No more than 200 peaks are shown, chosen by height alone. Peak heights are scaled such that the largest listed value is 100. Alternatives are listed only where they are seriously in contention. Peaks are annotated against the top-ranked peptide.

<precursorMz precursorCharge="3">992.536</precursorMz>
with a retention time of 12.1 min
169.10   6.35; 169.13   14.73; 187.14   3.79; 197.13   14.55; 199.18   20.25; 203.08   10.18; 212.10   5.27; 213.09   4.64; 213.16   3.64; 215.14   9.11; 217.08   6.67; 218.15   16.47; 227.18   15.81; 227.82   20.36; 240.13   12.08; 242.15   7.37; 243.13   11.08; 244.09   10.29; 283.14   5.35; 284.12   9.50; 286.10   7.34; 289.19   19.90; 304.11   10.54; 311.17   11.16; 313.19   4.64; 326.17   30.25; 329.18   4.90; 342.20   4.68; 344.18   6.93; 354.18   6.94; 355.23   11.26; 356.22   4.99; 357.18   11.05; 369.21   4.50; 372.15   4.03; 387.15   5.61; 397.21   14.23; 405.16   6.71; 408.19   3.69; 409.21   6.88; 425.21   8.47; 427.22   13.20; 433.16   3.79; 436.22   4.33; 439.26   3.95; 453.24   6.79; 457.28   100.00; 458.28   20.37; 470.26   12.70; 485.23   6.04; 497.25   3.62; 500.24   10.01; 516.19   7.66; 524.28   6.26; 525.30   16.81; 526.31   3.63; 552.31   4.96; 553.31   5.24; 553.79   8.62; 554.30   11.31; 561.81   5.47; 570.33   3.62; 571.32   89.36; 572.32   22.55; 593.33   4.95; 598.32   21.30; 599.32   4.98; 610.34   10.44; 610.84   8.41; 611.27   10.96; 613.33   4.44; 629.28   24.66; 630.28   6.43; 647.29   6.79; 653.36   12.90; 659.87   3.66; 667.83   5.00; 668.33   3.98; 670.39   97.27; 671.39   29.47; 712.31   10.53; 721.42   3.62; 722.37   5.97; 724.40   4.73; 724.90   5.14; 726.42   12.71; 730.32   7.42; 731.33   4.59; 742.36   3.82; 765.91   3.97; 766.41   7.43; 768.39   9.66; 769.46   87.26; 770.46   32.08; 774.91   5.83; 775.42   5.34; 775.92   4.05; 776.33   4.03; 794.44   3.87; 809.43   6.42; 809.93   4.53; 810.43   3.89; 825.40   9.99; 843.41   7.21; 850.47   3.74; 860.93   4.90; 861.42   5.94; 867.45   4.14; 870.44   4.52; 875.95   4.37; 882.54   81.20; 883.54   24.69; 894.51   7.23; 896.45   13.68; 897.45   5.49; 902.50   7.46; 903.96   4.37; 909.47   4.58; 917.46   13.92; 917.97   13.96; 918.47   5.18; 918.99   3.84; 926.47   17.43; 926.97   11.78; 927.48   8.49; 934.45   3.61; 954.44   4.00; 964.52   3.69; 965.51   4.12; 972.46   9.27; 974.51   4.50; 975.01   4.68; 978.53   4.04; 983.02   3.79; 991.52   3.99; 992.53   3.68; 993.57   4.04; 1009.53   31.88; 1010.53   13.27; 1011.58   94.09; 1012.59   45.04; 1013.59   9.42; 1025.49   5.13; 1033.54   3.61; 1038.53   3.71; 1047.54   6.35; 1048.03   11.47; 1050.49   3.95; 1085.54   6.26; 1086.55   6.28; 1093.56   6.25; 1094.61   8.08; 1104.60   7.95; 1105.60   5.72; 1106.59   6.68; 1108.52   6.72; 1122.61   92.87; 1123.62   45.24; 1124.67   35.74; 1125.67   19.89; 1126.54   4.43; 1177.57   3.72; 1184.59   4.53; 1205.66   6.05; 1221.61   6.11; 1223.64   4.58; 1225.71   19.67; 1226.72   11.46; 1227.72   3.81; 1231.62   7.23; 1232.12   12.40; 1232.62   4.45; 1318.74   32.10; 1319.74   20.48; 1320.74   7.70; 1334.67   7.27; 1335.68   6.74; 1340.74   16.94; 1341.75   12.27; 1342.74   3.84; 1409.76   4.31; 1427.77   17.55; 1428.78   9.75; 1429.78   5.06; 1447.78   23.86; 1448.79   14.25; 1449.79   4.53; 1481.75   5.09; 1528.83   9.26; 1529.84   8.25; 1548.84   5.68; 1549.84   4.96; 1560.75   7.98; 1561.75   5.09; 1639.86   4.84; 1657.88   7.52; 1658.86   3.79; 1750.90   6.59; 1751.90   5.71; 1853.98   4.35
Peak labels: internal PA (169.10), internal PV-CO (169.13), internal TL-CO (187.14), internal PV (197.13), a2 (199.18), internal NP (212.10), internal LV (213.16), internal TL (215.14), internal DT (217.08), y2 (218.15), b2 (227.18), internal PAA (240.13), internal LQ (242.15), internal LE (243.13), internal QD (244.09), internal NPA (283.14), internal PAD (284.12), internal TSD-H2O (286.10), y3 (289.19), internal TSD (304.11), internal VNP (311.17), internal VVN (313.19), internal DLP (326.17), internal ELV (342.20), internal TLE (344.18), internal NPAA (354.18), b3 (355.23), internal LEL (356.22), internal LQD (357.18), internal QDGA (372.15), internal PADL (397.21), internal TSDT (405.16), internal PVET (427.22), internal ETSD (433.16), y5 (457.28), y5+i (458.28), b4 (470.26), y6-NH3 (554.30), b11²⁺ (561.81), a6 (570.33), y6 (571.32), y6+i (572.32), internal PADLPV (593.33), b6 (598.32), b6+i (599.32), b12²⁺ (610.34), b12²⁺+i (610.84), internal PVETSD (629.28), internal PVETSD+i (630.28), y7-NH3 (653.36), b13²⁺ (659.87), y7 (670.39), y7+i (671.39), b14²⁺ (724.40), b14²⁺+i (724.90), b7 (726.42), b15-H2O²⁺ (765.91), y8 (769.46), y8+i (770.46), b15²⁺ (774.91), b15²⁺+i (775.42), b15²⁺+2i (775.92), b16-H2O²⁺ (809.43), b16-H2O²⁺+i (809.93), b16-H2O²⁺+2i (810.43), b17²⁺ (875.95), y9 (882.54), y9+i (883.54), b9 (894.51), b18-H2O²⁺ (917.46), b18-H2O²⁺+i (917.97), b18-H2O²⁺+2i (918.47), y18-NH3²⁺ (918.99), b18²⁺ (926.47), b18²⁺+i (926.97), b19-NH3²⁺ (974.51), b19-NH3²⁺+i (975.01), b19²⁺ (983.02), b10 (1009.53), b10+i (1010.53), y10 (1011.58), y10+i (1012.59), y10+2i (1013.59), b20-H2O²⁺ (1038.53), b20²⁺ (1047.54), b20²⁺+i (1048.03), b11-H2O (1104.60), b11-H2O+i (1105.60), b11 (1122.61), b11+i (1123.62), y11 (1124.67), y11+i (1125.67), y12 (1225.71), y12+i (1226.72), y12+2i (1227.72), b13 (1318.74), b13+i (1319.74), b13+2i (1320.74), y13 (1340.74), y13+i (1341.75), y13+2i (1342.74), y14-H2O (1409.76), y14 (1427.77), y14+i (1428.78), y14+2i (1429.78), b14 (1447.78), b14+i (1448.79), b14+2i (1449.79), y15 (1528.83), y15+i (1529.84), b15 (1548.84), b15+i (1549.84), y16-H2O (1639.86), y16 (1657.88), y18 (1853.98)
Match: ILQDGAKPADLPVETSDTLELVVNPAAAK (99%)
Modifications: none; Formula: C131H219N33O45; Share of listed intensity explained: 78%; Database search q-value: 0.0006; Precursor neutral mass: 2974.586 Da; Order not fixed by the main ion series: G5-A6, P8-A9, P25-A26, A28-K29

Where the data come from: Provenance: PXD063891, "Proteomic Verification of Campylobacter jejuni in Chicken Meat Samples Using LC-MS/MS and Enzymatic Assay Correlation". Recorded for this sample: material: bacterial colonies isolated from retail chicken meat; medium: selective agar, microaerobic, 37 °C; extract: whole-cell lysate, in-gel trypsin digest. Protein digestion was performed with trypsin. Instrument | Orbitrap Exploris 240.